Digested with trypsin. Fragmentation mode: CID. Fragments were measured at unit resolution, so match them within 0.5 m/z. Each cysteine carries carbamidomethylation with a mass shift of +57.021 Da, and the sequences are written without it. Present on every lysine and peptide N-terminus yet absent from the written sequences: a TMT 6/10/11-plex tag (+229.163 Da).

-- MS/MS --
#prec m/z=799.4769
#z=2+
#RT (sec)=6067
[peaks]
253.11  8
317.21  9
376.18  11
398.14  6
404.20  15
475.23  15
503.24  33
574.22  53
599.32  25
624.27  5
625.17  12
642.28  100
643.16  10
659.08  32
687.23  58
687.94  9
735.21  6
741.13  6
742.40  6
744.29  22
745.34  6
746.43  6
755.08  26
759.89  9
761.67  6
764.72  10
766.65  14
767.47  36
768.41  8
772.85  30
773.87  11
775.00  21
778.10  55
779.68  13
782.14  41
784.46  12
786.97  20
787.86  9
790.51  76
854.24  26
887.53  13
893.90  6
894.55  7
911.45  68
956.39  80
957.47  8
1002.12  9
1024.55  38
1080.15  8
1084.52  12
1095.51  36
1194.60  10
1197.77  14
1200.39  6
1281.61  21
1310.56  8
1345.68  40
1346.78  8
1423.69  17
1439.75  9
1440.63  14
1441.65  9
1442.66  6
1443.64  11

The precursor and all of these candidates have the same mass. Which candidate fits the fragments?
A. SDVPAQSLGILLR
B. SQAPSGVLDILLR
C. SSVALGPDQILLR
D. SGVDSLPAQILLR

Selected: C, SSVALGPDQILLR. Ion types: b and y; matched: 6 for A, 7 for B, 18 for C and 8 for D.

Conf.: 99%
Marked peaks: 317.21 -> b1, 376.18 -> a2, 404.20 -> b2, 475.23 -> a3, 503.24 -> b3, 574.22 -> b4, 624.27 -> y5-H2O, 642.28 -> y5, 643.16 -> y5 iso1, 687.23 -> b5, 744.29 -> b6, 745.34 -> b6 iso1, 790.51 -> precursor-H2O++, 854.24 -> y7, 911.45 -> y8, 956.39 -> b8, 957.47 -> b8 iso1, 1024.55 -> y9, 1084.52 -> b9, 1095.51 -> y10, 1194.60 -> y11, 1281.61 -> y12, 1310.56 -> b11, 1423.69 -> b12